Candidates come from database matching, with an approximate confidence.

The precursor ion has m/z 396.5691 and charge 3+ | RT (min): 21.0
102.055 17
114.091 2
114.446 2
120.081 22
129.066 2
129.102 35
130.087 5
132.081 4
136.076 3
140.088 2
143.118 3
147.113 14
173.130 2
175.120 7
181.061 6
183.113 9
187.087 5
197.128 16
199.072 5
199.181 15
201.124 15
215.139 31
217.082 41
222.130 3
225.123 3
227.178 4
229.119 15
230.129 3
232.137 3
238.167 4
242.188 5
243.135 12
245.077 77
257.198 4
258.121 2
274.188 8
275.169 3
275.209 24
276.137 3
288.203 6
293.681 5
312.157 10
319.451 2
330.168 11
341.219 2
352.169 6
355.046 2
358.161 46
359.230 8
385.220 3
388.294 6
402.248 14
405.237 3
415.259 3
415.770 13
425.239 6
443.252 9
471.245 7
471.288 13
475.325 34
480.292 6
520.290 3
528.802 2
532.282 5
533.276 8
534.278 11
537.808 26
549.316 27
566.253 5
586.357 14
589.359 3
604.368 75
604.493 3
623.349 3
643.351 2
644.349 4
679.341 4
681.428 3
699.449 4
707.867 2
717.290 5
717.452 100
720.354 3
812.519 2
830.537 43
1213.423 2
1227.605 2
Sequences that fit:
#1 IDEIIESIKK, 99%
Calculated monoisotopic mass: 1186.6809 Da
Precursor error: +3.8 ppm
Matched intensity: 74%
Bonds covered: 9 of 9
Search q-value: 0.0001
Measured neutral mass: 1186.685 Da
Order not fixed by the main ion series: none
Annotation: 147.11 is y1; 275.21 is y2; 388.29 is y3; 475.33 is y4; 238.17 is y4²⁺; 604.37 is y5; 717.45 is y6; 359.23 is y6²⁺; 830.54 is y7; 415.77 is y7²⁺; 480.29 is y8²⁺; 537.81 is y9²⁺; 229.12 is b2; 358.16 is b3; 471.25 is b4; 129.10 is y1-H2O; 130.09 is y1-NH3; 257.20 is y2-H2O; 586.36 is y5-H2O; 293.68 is y5-H2O²⁺; 699.45 is y6-H2O; 812.52 is y7-H2O; 471.29 is y8-H2O²⁺; 528.80 is y9-H2O²⁺; 201.12 is a2; 330.17 is a3; 443.25 is a4; 199.07 is internal ES-H2O; 199.18 is internal II-CO; 215.14 is internal EI-CO; 217.08 is internal ES; 225.12 is internal EI-H2O; 227.18 is internal II; 242.19 is internal IK; 243.14 is internal EI; 245.08 is internal DE; 102.06 is Imm-E

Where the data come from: Species in the dataset: Nitratidesulfovibrio vulgaris str. Hildenborough and Methanococcus maripaludis S2. Conditions of this sample: treatment: monoculture; material: whole cells; medium: CCMA medium, anaerobic, 37 °C; time: stationary phase. Digestion: trypsin. MS instrument: Orbitrap Exploris 480 | fragmentation: HCD.